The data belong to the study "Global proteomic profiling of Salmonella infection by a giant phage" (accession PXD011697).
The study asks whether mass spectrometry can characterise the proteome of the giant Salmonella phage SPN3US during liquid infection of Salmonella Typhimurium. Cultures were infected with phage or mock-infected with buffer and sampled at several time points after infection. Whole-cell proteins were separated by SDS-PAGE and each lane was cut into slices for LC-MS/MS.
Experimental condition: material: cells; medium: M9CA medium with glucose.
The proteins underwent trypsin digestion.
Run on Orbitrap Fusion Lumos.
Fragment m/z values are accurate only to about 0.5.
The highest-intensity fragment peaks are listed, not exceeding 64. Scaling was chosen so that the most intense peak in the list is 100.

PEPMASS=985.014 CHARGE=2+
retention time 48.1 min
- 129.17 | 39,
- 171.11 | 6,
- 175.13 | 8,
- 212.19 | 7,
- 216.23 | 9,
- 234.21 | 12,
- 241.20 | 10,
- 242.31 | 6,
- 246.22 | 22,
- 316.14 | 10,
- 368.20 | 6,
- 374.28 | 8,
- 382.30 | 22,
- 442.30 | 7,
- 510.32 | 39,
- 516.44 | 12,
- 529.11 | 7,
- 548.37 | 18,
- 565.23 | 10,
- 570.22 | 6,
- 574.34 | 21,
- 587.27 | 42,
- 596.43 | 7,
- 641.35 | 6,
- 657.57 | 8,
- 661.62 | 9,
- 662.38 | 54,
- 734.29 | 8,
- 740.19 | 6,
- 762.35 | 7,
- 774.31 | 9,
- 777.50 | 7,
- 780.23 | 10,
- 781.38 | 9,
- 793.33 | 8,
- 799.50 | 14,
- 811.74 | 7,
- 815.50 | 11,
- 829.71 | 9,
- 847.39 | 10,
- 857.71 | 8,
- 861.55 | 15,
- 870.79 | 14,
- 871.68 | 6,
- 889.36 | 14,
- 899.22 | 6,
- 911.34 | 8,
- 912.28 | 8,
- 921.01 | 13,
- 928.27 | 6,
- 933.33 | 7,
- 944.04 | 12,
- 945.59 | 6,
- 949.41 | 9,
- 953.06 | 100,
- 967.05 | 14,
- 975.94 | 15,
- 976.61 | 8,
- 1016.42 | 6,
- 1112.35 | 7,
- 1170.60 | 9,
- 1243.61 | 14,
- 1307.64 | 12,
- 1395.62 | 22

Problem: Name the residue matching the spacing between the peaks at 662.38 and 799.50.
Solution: A residue mass of 137.06, that of histidine (H), matches the observed gap of 137.12.

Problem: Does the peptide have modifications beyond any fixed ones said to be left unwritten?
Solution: Modified: yes (oxidation on M4 and dioxidation on W14).

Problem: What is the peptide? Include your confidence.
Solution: KLGM(+15.99)KPGEAIEHPW(+31.99)VTK
Match confidence: good, 90%

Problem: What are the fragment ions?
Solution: 662.38 -> y5, 129.17 -> y1-H2O, 1395.62 -> y12, 574.34 -> b5, 861.55 -> b15++, 975.94 -> precursor-H2O++, 799.50 -> y6, 921.01 -> y16++, 1307.64 -> b12, 565.23 -> y4, 1170.60 -> b11, 911.34 -> y7-NH3 or b9-NH3, 762.35 -> y13++